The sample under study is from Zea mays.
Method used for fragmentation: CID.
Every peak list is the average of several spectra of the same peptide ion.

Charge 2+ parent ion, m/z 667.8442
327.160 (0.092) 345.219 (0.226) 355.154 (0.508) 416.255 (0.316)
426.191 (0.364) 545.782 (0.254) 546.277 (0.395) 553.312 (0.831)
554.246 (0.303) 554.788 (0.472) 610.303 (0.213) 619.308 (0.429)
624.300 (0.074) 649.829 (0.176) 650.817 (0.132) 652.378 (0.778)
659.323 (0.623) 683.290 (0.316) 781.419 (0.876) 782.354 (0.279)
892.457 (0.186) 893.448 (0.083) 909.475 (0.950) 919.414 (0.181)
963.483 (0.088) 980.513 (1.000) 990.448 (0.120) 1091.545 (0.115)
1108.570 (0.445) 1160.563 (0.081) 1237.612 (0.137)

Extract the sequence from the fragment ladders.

Converting the precursor at m/z 667.8442 (2+) to neutral mass gives 1333.674 Da.

y ions, from the C-terminus, starting at water plus a proton (19.018):
y ion 345.219: +326.201 = an unresolved gap
y ion 416.255: +71.036 = A
y ion 553.312: +137.057 = H
y ion 652.378: +99.066 = V
y ion 781.419: +129.041 = E
y ion 909.475: +128.056 = Q
y ion 980.513: +71.038 = A
y ion 1108.570: +128.057 = Q
y ion 1237.612: +129.042 = E
The gap from the last y ion to the whole peptide (MH+) is 97.07, which corresponds to P

Beginning at a proton (1.007), read the b ions from the N-terminus:
b ion 355.154: +354.147 = an unresolved gap
b ion 426.191: +71.037 = A
b ion 554.246: +128.055 = Q
b ion 683.290: +129.044 = E
b ion 782.354: +99.064 = V
b ion 919.414: +137.060 = H
b ion 990.448: +71.034 = A
From the last b ion to the whole peptide (MH+ - H2O): 326.22 = an unresolved gap

From these steps alone: PEQAQEVHA{326.201}.

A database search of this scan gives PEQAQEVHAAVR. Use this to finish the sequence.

AVR weighs 326.207, for the gap of 326.201.
Whole peptide: calculated 1333.674 Da, measured 1333.674.

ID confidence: 0.99
Fragment matches:
| m/z | ion |
|---|---|
| 327.160 | a3 |
| 345.219 | y3 |
| 355.154 | b3 |
| 416.255 | y4 |
| 426.191 | b4 |
| 545.782 | y10-H2O++ |
| 546.277 | y10-NH3++ |
| 553.312 | y5 |
| 554.246 | b5 |
| 554.788 | y10++ |
| 610.303 | y11-H2O++ |
| 619.308 | y11++ |
| 652.378 | y6 |
| 659.323 | parent-NH3++ |
| 683.290 | b6 |
| 781.419 | y7 |
| 782.354 | b7 |
| 892.457 | y8-NH3 |
| 893.448 | y8-NH3 isotope |
| 909.475 | y8 |
| 919.414 | b8 |
| 963.483 | y9-NH3 |
| 980.513 | y9 |
| 990.448 | b9 |
| 1091.545 | y10-NH3 |
| 1108.570 | y10 |
| 1237.612 | y11 |